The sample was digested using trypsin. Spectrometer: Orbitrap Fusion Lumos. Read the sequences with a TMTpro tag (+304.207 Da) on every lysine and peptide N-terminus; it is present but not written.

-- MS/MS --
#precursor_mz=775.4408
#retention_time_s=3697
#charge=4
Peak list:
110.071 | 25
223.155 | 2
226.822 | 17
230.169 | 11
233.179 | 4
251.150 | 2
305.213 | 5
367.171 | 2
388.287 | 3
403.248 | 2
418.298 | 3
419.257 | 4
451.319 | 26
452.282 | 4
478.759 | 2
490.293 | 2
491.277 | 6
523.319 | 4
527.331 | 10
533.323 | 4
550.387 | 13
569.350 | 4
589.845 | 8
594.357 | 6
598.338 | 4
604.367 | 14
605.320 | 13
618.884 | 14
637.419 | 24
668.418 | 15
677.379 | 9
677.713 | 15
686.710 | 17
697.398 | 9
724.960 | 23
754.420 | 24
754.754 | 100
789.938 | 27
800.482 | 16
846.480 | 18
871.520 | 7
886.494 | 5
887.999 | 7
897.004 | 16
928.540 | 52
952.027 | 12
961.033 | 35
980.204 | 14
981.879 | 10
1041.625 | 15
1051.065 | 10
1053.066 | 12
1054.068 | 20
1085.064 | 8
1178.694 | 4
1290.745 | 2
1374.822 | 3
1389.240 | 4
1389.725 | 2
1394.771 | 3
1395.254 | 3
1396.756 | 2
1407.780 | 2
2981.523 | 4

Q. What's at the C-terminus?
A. Lysine, written K.

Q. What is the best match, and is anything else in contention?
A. NADVAKGEAGGITQHIGAYSVK, probability 99%

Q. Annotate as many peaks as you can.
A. 451.319 = y_1; 550.387 = y_2; 637.419 = y_3; 800.482 = y_4; 871.520 = y_5; 928.540 = y_6; 1041.625 = y_7; 589.845 = y_8^2; 1407.780 = y_10; 419.257 = b_1; 490.293 = b_2; 605.320 = b_3; 604.367 = b_6^2; 697.398 = b_8^2; 789.938 = b_11^2; 846.480 = b_12^2; 897.004 = b_13^2; 961.033 = b_14^2; 686.710 = b_15^3; 887.999 = b_13-H2O^2; 952.027 = b_14-H2O^2; 223.155 = internal HI-CO; 251.150 = internal HI; 367.171 = internal TQH; 110.071 = H immonium; 305.213 = cleaved tag

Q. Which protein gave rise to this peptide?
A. Translation initiation factor IF-2 (infB, Q6MMS6), residues 493 to 514.

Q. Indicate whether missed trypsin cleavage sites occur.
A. 1 in total, after K6.